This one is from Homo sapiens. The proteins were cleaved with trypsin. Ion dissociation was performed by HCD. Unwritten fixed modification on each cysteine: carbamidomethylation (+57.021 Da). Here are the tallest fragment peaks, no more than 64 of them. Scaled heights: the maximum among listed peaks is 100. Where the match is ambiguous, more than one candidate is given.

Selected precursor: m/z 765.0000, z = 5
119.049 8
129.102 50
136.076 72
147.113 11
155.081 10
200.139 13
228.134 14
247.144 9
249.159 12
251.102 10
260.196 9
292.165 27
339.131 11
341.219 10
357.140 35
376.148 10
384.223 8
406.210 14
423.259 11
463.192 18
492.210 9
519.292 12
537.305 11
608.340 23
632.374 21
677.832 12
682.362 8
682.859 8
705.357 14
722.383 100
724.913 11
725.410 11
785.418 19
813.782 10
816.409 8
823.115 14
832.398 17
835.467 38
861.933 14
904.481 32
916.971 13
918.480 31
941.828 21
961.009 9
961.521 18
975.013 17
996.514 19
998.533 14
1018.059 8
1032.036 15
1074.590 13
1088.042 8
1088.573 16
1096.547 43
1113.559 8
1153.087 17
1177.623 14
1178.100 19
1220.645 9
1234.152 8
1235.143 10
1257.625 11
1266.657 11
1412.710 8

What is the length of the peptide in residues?
Its length is 33 residues.

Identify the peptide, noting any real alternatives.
{"YKNILPFDHSRVILQGRDSNIPGSDYINANYIK": "very high, 99%"}

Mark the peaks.
y1 = 147.113, y2 = 260.196, y3 = 423.259, y4 = 537.305, y5 = 608.340, y6 = 722.383, y7 = 835.467, y8 = 998.533, y9 = 1113.559, y11 = 1257.625, y12++ = 677.832, b2 = 292.165, b3 = 406.210, b4 = 519.292, b5 = 632.374, b20++ = 1177.623, b20+++ = 785.418, b21++ = 1234.152, b21+++ = 823.115, b25+++ = 941.828, y1-H2O = 129.102, y6-NH3 = 705.357, y9-NH3 = 1096.547, b15-NH3++ = 904.481, internal PG = 155.081, internal NI-CO = 200.139, internal NI = 228.134, internal NIL = 341.219, internal PGSD = 357.140, internal NANY = 463.192, imm(Y) = 136.076

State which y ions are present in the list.
y1, y2, y3, y4, y5, y6, y7, y8, y9, y11 and y12.